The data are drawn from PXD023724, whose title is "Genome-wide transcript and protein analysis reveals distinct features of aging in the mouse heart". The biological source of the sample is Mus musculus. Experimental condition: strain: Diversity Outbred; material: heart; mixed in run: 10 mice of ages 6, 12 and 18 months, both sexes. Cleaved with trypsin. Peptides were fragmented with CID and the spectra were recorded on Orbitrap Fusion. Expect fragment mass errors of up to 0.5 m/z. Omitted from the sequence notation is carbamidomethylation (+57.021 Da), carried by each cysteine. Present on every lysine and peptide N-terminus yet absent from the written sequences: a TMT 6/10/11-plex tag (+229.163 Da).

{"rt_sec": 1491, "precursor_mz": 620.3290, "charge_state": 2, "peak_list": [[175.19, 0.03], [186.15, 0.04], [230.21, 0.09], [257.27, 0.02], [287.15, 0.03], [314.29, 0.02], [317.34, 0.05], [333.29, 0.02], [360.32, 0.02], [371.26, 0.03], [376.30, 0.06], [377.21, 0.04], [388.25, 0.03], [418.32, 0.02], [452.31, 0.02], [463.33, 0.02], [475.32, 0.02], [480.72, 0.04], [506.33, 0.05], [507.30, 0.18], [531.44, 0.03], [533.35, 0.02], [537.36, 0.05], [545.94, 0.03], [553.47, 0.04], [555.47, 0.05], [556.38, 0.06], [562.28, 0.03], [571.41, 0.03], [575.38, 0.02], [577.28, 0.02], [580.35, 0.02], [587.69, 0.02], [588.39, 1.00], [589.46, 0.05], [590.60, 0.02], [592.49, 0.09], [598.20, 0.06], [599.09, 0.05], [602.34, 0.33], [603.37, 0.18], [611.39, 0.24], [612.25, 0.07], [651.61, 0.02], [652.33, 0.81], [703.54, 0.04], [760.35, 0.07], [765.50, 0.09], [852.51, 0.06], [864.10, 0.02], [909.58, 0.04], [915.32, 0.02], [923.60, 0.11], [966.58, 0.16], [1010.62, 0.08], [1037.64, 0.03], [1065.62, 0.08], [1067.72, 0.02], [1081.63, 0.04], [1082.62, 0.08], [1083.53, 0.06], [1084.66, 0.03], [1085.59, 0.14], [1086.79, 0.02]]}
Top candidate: SYGDISGGVR (confident, 99%)
Elemental formula: C50[13C]4H87N14[15N]O18; Calculated mass: 1238.6458 Da; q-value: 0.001; Protein: Actin-binding LIM protein 1 (Ablim1, Q8K4G5); Taxon: Mus musculus; Observed mass: 1238.643 Da; Stretches of unproven order: Y2-G3
Marked peaks:
m/z 175.19: y1
m/z 388.25: y4
m/z 475.32: y5
m/z 588.39: y6
m/z 703.54: y7
m/z 923.60: y9
m/z 317.34: b1
m/z 537.36: b3
m/z 652.33: b4
m/z 765.50: b5
m/z 852.51: b6
m/z 909.58: b7
m/z 966.58: b8
m/z 1065.62: b9
m/z 257.27: y2-NH3
m/z 314.29: y3-NH3
m/z 371.26: y4-NH3
m/z 571.41: y6-NH3
m/z 463.33: b2-NH3
m/z 452.31: a2
m/z 1037.64: a9
m/z 611.39: prec-H2O++
m/z 589.46: y6 iso1